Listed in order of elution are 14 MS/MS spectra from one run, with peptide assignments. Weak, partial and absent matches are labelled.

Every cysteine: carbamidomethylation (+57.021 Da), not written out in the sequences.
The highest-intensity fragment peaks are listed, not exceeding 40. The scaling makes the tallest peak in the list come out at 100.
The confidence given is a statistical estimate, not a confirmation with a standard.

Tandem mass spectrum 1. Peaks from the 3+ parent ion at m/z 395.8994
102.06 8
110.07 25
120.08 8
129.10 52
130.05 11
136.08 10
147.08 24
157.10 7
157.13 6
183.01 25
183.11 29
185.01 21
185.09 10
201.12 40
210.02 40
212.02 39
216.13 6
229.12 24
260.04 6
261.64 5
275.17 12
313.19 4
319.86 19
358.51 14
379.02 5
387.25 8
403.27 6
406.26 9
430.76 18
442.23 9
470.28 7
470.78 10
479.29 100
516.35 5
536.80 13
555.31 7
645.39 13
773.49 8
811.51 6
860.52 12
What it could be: {"LDPSKEIKKQ": "almost certain"}
Precursor mass error: -0.1 ppm
Bonds covered: 9 of 9
Assignments:
mz,ion
147.08,y(1) +Q
275.17,y(2) +K
403.27,y(3) +K
516.35,y(4) +I
645.39,y(5) +E
773.49,y(6) +K
387.25,y(6)++
860.52,y(7) +S
430.76,y(7)++
479.29,y(8)++ +P
319.86,y(8)+++
536.80,y(9)++ +D
229.12,b(2) +LD
130.05,y(1)-NH3
470.28,y(8)-H2O++
470.78,y(8)-NH3++
201.12,a(2)
157.10,PS-CO internal
185.09,PS internal
216.13,SK internal
313.19,PSK internal
442.23,PSKE internal
555.31,PSKEI internal
102.06,imm E

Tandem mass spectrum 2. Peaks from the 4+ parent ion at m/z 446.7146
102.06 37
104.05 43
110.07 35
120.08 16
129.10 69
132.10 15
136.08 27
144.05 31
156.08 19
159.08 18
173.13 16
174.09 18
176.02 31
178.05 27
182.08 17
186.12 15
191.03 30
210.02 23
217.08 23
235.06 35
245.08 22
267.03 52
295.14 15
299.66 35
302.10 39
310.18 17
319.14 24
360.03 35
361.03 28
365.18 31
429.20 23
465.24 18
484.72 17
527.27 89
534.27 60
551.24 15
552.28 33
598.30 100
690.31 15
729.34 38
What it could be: {"EGKPASLDEGAMAGARSH": "highly likely"}
Precursor mass error: -1.5 ppm
Bonds covered: 6 of 17
Assignments:
mz,ion
156.08,y(1) +H
527.27,y(5)
598.30,y(6) +A
299.66,y(6)++
729.34,y(7) +M
365.18,y(7)++
429.20,y(9)++ +GA
551.24,y(11)++ +DE
484.72,y(10)-H2O++
465.24,b(5)-H2O
102.06,a(1)
159.08,a(2)
186.12,GK internal
217.08,DE-CO internal
245.08,DE internal
302.10,DEG internal
104.05,imm M
110.07,imm H

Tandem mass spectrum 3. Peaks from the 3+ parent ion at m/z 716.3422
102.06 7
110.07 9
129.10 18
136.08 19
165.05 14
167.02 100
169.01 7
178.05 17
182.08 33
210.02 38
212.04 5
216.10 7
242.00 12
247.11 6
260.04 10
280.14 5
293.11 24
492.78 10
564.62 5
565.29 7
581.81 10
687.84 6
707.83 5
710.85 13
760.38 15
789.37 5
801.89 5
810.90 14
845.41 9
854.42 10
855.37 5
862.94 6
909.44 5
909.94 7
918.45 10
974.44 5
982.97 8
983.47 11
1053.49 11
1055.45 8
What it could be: {"AAHDKEEAANRVQVTSQEY picked at isotope +1": "highly likely"}
Bonds covered: 7 of 18
Assignments:
mz,ion
182.08,y(1) +Y
280.14,b(3) +AAH
710.85,b(13)++
760.38,b(14)++ +V
810.90,b(15)++ +T
854.42,b(16)++ +S
918.45,b(17)++ +Q
982.97,b(18)++ +E
293.11,y(2)-H2O
801.89,b(15)-H2O++
845.41,b(16)-H2O++
909.44,b(17)-H2O++
909.94,b(17)-NH3++
102.06,imm E
110.07,imm H
136.08,imm Y
983.47,b(18)++ M+1

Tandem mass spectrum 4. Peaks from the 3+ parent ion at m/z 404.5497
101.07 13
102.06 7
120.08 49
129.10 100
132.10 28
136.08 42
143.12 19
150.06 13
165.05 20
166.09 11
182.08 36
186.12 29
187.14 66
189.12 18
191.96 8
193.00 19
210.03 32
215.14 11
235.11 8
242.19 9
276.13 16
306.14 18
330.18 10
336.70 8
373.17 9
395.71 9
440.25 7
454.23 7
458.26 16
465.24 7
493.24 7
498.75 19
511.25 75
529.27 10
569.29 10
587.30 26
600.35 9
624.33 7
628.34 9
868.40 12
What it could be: {"TLKDEIGKGSY picked at isotope +1": "almost certain"}
Bonds covered: 7 of 10
Assignments:
mz,ion
182.08,y(1) +Y
454.23,y(4) +KGS
511.25,y(5) +G
624.33,y(6) +I
868.40,y(8) +DE
498.75,y(9)++ +K
215.14,b(2) +TL
458.26,b(4) +KD
587.30,b(5) +E
493.24,y(5)-H2O
440.25,b(4)-H2O
569.29,b(5)-H2O
187.14,a(2)
186.12,GK internal
242.19,LK internal
330.18,GKGS internal
373.17,KDE internal
102.06,imm E
136.08,imm Y

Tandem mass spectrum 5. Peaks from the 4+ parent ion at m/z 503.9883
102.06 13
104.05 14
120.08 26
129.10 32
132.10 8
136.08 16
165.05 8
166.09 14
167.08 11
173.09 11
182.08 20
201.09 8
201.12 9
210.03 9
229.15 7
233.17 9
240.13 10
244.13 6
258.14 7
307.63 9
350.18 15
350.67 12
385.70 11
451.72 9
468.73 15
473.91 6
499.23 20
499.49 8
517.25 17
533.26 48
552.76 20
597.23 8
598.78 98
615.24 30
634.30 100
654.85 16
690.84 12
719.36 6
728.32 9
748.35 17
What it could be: {"QMEKDIAMEQERNARY picked at isotope +1": "highly likely"}
Bonds covered: 7 of 15
Assignments:
mz,ion
182.08,y(1) +Y
468.73,y(7)++
533.26,y(8)++ +E
598.78,y(9)++ +M
634.30,y(10)++ +A
690.84,y(11)++ +I
748.35,y(12)++ +D
499.23,y(12)+++
517.25,b(4)
615.24,b(5)-NH3
307.63,b(5)-H2O++
728.32,b(6)-NH3
499.49,precursor-NH3++++
240.13,EK-H2O internal
244.13,KD internal
258.14,EK internal
102.06,imm E
104.05,imm M
136.08,imm Y

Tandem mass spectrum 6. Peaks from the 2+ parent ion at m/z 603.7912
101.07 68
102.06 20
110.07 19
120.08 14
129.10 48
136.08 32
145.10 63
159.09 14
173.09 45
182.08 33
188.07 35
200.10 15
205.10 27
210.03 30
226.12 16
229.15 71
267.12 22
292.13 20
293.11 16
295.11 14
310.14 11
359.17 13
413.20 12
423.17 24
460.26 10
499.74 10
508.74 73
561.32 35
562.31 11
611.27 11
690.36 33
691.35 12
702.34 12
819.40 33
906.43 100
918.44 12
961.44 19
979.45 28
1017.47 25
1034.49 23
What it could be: {"TAQSEETRVW": "almost certain"}
Precursor mass error: +0.2 ppm
Bonds covered: 7 of 9
Assignments:
mz,ion
205.10,y(1) +W
460.26,y(3) +RV
561.32,y(4) +T
690.36,y(5) +E
819.40,y(6) +E
906.43,y(7) +S
1034.49,y(8) +Q
173.09,b(2) +TA
1017.47,y(8)-NH3
508.74,y(8)-H2O++
145.10,a(2)
200.10,AQ internal
101.07,imm Q
102.06,imm E
159.09,imm W

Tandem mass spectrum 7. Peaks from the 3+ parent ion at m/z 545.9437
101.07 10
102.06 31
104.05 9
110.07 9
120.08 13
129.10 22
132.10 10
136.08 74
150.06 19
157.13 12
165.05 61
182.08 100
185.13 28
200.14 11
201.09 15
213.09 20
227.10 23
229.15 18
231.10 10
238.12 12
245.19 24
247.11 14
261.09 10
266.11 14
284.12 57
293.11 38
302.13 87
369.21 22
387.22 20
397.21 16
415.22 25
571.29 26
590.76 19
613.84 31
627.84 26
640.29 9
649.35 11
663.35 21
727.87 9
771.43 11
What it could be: {"NLRKMGAPESGLAEY": "highly likely"}
Precursor mass error: +0.4 ppm
Bonds covered: 5 of 14
Assignments:
mz,ion
182.08,y(1) +Y
771.43,b(7)
571.29,b(11)++
627.84,b(12)++ +L
663.35,b(13)++ +A
727.87,b(14)++ +E
293.11,y(2)-H2O
200.14,a(2)
102.06,imm E
104.05,imm M
136.08,imm Y

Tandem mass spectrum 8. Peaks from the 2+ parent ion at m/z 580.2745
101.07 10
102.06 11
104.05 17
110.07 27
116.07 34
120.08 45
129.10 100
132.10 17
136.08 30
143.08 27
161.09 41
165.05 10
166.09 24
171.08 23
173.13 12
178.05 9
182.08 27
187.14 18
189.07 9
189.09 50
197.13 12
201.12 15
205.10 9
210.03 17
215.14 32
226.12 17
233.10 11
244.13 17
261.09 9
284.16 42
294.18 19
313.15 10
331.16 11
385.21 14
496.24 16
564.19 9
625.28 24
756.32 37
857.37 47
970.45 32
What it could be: {"STLTMESDKF picked at isotope +1": "almost certain"}
Bonds covered: 7 of 9
Assignments:
mz,ion
166.09,y(1) +F
294.18,y(2) +K
496.24,y(4) +SD
625.28,y(5) +E
756.32,y(6) +M
857.37,y(7) +T
970.45,y(8) +L
189.09,b(2) +ST
171.08,b(2)-H2O
284.16,b(3)-H2O
385.21,b(4)-H2O
161.09,a(2)
187.14,TL-CO internal
197.13,TL-H2O internal
205.10,TM-CO internal
215.14,TL internal
233.10,TM internal
244.13,DK internal
261.09,ME internal
313.15,SDK-H2O internal
331.16,SDK internal
102.06,imm E
104.05,imm M
120.08,imm F

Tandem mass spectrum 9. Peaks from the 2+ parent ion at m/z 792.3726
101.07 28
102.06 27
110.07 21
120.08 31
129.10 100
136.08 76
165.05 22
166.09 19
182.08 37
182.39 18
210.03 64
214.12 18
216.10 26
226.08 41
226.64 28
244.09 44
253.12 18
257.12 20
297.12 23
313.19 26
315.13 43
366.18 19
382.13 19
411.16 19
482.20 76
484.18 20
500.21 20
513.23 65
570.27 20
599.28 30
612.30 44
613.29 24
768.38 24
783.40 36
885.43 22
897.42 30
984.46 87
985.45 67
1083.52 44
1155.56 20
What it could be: {"ENANAVSEGVVHEDL picked at isotope +1": "almost certain"}
Bonds covered: 8 of 14
Assignments:
mz,ion
513.23,y(4)
612.30,y(5) +V
768.38,y(7) +GV
897.42,y(8) +E
984.46,y(9) +S
1083.52,y(10) +V
244.09,b(2) +EN
315.13,b(3) +A
500.21,b(5) +NA
599.28,b(6) +V
226.08,b(2)-H2O
297.12,b(3)-H2O
411.16,b(4)-H2O
482.20,b(5)-H2O
102.06,a(1)
216.10,a(2)
257.12,ANA internal
366.18,VHE internal
382.13,HED internal
110.07,imm H

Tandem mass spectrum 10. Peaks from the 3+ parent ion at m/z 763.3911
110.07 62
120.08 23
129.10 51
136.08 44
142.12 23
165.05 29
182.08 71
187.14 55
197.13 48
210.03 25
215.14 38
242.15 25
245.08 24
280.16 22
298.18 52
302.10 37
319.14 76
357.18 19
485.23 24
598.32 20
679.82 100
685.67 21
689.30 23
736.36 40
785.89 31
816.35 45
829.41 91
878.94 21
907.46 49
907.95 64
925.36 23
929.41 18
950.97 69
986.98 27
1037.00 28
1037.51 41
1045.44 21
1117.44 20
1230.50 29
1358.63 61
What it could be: {"LTTASGVSVLPQNRSSPCIHY picked at isotope +1": "almost certain"}
Bonds covered: 11 of 20
Assignments:
mz,ion
182.08,y(1) +Y
319.14,y(2) +H
689.30,y(5) +PCI
1358.63,y(11)
679.82,y(11)++
736.36,y(12)++ +L
785.89,y(13)++ +V
829.41,y(14)++ +S
878.94,y(15)++ +V
907.46,y(16)++ +G
950.97,y(17)++ +S
1037.00,y(19)++ +TA
215.14,b(2) +LT
197.13,b(2)-H2O
298.18,b(3)-H2O
187.14,a(2)
110.07,imm H
136.08,imm Y
907.95,y(16)++ M+1

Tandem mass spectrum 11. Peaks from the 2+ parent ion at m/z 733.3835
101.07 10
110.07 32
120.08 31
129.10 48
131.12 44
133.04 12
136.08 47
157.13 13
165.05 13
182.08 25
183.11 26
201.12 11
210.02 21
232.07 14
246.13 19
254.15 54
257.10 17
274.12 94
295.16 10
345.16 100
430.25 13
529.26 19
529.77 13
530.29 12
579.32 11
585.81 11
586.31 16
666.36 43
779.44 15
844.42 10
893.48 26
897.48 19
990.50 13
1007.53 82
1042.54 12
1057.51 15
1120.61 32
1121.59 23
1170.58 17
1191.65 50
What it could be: {"ICAINNISRQIY picked at isotope +1": "almost certain"}
Bonds covered: 10 of 11
Assignments:
mz,ion
182.08,y(1) +Y
295.16,y(2) +I
579.32,y(4) +RQ
666.36,y(5) +S
779.44,y(6) +I
893.48,y(7) +N
1007.53,y(8) +N
1120.61,y(9) +I
1191.65,y(10) +A
274.12,b(2) +IC
345.16,b(3) +A
1042.54,b(9)
585.81,b(10)++ +Q
990.50,y(8)-NH3
246.13,a(2)
183.11,IS-H2O internal
201.12,IS internal
232.07,CA internal
101.07,imm Q
133.04,imm C(cam)
136.08,imm Y
586.31,b(10)++ M+1

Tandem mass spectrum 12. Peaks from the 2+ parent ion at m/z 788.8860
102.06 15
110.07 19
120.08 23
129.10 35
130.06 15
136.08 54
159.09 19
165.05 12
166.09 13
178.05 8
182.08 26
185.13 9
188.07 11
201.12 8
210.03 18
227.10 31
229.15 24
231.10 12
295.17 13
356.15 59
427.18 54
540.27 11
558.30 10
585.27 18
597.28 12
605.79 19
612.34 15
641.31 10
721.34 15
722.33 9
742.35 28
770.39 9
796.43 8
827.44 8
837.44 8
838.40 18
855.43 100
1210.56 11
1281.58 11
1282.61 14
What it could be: {"QDVRNEIPEEALY picked at isotope +1": "highly likely"}
Bonds covered: 5 of 12
Assignments:
mz,ion
182.08,y(1) +Y
295.17,y(2) +L
721.34,y(6)
742.35,b(6)
855.43,b(7) +I
1210.56,b(10) +PEE
605.79,b(10)++
641.31,b(11)++ +A
838.40,b(7)-NH3
597.28,b(10)-NH3++
827.44,a(7)
356.15,PEE internal
427.18,PEEA internal
540.27,PEEAL internal
102.06,imm E
136.08,imm Y

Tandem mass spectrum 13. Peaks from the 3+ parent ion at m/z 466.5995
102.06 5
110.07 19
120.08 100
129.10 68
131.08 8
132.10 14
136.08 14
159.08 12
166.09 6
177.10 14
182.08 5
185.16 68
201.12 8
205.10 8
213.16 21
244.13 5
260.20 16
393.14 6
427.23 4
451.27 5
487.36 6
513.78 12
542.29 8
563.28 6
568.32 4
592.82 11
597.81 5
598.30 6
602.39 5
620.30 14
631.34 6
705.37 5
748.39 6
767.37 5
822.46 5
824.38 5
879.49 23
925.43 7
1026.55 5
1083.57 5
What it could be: {"VLTGFGGYDKVKL picked at isotope +1": "almost certain"}
Bonds covered: 9 of 12
Assignments:
mz,ion
132.10,y(1) +L
260.20,y(2) +K
487.36,y(4) +KV
602.39,y(5) +D
822.46,y(7) +GY
879.49,y(8) +G
1026.55,y(9) +F
513.78,y(9)++
542.29,y(10)++ +G
592.82,y(11)++ +T
213.16,b(2) +VL
185.16,a(2)
131.08,TG-CO internal
159.08,TG internal
177.10,GF-CO internal
205.10,GF internal
244.13,DK internal
393.14,GGYD internal
120.08,imm F
136.08,imm Y

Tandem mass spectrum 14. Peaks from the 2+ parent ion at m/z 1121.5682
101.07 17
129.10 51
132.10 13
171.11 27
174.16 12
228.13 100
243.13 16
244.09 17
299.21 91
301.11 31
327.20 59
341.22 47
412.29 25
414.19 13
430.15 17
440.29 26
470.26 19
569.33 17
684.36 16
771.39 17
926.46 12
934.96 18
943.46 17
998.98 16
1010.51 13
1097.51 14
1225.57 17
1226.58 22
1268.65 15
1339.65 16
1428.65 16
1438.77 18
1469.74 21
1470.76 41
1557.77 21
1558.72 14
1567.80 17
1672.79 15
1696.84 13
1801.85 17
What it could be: {"VAGVLEDSPAAKEGLEEGDQIL picked at isotope +2": "more likely than not", "VAGVLEDSPAAKEGLEEGDQ[+0.9840]IL picked at isotope +1": "less likely"}
Deamidation and a 13C precursor both add about 1 Da.
Assignments (first sequence):
mz,ion
132.10,y(1) +L
1469.74,y(14)
171.11,b(2) +VA
228.13,b(3) +G
327.20,b(4) +V
440.29,b(5) +L
569.33,b(6) +E
684.36,b(7) +D
771.39,b(8) +S
1010.51,b(11) +PAA
470.26,y(4)-H2O
299.21,a(4)
412.29,a(5)
301.11,GDQ internal
341.22,AGVL internal
414.19,GDQI internal
430.15,EGDQ internal
101.07,imm Q

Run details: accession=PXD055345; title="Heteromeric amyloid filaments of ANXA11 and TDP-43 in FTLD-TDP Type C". The material is from Homo sapiens. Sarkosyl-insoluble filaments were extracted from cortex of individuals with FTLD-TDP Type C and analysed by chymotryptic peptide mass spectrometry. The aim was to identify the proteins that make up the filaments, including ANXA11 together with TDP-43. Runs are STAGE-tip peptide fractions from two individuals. Recorded for this sample: material: prefrontal cortex, sarkosyl-insoluble filament extract; clinical group: FTLD-TDP type C; extract: sarkosyl-insoluble, chymotrypsin digest; fraction: 1. Proteolytic enzyme: chymotrypsin. Instrument and fragmentation method: Q Exactive Plus, HCD.